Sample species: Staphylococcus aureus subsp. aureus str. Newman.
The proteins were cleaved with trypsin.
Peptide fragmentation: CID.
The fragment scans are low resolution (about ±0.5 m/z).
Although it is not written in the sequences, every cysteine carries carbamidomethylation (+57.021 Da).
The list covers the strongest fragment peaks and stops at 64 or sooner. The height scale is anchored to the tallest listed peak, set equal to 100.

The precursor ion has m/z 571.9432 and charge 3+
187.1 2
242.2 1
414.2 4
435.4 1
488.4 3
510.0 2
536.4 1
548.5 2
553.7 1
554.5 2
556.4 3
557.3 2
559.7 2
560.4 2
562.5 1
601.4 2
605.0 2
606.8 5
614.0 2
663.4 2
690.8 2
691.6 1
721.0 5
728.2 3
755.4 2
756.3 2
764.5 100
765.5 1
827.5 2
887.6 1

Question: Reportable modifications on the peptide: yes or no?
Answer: Yes, this peptide carries a heavy SILAC label on R15.

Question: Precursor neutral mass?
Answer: A neutral mass of 1712.808 Da follows from (m/z − 1.00728) × 3.

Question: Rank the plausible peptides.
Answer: SVSDLTHFPEIMDGR[Label:13C(6)15N(4)]
How sure: very high, 99%
Alternative assignments: n/a

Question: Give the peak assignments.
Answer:
- y7^2, 414.2
- y4, 488.4
- b10-H2O^2, 548.5
- y9^2, 556.4
- y10^2, 606.8
- y12^2, 721.0
- b13-H2O^2, 728.2
- y13^2, 764.5
- y7, 827.5